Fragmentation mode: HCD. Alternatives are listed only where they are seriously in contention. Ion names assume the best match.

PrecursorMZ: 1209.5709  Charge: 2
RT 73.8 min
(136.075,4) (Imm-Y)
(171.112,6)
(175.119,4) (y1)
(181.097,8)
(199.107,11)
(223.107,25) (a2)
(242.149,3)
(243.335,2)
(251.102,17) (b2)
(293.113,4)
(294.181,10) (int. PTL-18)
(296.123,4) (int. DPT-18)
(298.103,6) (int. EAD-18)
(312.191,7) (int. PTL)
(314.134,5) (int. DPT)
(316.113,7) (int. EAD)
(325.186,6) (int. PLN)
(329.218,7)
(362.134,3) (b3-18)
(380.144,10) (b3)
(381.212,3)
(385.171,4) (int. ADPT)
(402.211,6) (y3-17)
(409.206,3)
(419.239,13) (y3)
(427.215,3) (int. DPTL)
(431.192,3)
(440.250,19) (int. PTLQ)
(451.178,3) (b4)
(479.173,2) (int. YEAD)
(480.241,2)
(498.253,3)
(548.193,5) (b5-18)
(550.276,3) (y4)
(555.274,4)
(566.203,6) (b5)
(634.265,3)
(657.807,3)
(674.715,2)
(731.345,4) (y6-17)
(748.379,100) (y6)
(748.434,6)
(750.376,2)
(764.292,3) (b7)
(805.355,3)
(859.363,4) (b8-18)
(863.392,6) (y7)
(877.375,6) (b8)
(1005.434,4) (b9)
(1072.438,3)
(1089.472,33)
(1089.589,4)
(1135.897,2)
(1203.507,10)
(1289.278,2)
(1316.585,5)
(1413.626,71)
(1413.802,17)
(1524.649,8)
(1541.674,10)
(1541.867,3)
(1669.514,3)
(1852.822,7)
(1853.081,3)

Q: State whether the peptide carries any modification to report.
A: No, there is none to report.

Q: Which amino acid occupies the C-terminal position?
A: Arginine, R.

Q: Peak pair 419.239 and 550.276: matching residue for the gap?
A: Spacing 131.037 -> methionine (M), residue mass 131.040.

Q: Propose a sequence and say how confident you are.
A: SYEADPTLQPLNPEDPTMPFR
How sure: 99%